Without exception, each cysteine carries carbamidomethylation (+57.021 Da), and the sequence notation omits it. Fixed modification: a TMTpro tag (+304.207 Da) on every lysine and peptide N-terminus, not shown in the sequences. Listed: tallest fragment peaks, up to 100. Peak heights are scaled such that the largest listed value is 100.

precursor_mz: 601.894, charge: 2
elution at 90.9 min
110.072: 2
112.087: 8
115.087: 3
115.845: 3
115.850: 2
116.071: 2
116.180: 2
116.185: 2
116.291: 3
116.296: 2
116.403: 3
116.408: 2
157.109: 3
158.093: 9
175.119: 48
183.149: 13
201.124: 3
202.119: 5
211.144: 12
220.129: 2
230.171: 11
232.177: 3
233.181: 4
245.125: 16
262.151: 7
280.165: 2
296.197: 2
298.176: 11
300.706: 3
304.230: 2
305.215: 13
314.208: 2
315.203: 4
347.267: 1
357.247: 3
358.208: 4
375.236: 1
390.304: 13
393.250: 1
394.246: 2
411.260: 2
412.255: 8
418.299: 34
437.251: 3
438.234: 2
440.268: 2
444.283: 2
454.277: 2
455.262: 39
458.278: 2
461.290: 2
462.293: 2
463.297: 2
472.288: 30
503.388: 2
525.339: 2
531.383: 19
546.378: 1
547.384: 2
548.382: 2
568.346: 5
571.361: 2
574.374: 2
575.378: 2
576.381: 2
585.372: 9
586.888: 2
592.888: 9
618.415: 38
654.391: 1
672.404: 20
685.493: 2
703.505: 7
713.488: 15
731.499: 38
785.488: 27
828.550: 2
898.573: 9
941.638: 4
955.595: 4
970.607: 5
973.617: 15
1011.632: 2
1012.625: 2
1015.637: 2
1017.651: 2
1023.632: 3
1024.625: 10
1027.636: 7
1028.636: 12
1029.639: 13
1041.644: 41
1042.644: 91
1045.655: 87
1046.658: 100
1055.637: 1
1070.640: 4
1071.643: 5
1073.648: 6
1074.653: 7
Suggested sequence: LISLPLSR (confident, 99%)
Modified residues: only the fixed ones | Formula: C49[13C]7H100N12[15N]2O14 | Explained intensity: 44% | Cleavages seen: 7 of 7 | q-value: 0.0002 | Protein match: Chromatin accessibility complex protein 1 (CHRAC1, Q9NRG0) | Protein positions: 16-23 | Taxon: Homo sapiens | Observed mass: 1201.773 Da
Fragment annotation: 175.119 (y1), 262.151 (y2), 375.236 (y3), 472.288 (y4), 585.372 (y5), 672.404 (y6), 785.488 (y7), 393.250 (y7 2+), 418.299 (b1), 531.383 (b2), 618.415 (b3), 731.499 (b4), 828.550 (b5), 941.638 (b6), 157.109 (y1-H2O), 158.093 (y1-NH3), 245.125 (y2-NH3), 358.208 (y3-NH3), 454.277 (y4-H2O), 455.262 (y4-NH3), 568.346 (y5-NH3), 654.391 (y6-H2O), 713.488 (b4-H2O), 390.304 (a1), 503.388 (a2), 703.505 (a4), 592.888 (parent-H2O 2+), 280.165 (internal SLP-H2O), 296.197 (internal ISL-H2O), 298.176 (internal SLP), 314.208 (internal ISL), 411.260 (internal ISLP), 112.087 (immonium R-NH3), 305.215 (cleaved tag)

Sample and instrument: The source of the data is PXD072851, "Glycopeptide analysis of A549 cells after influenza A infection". Cells lysed in strong lysis buffer, trypsin digestion, TMT labelling, glycopeptide enrichment with phenylboronic acid beads (glyco proteome), off-line pre-fractionation, nano-LC-MS/MS on Orbitrap (Q Exactive Plus / Exploris 480). Experimental condition: organism: Homo sapiens; influenza A virus; strain: A549; material: cells; fraction: F14. Enzyme used for proteolysis: trypsin. The spectra were recorded with HCD fragmentation.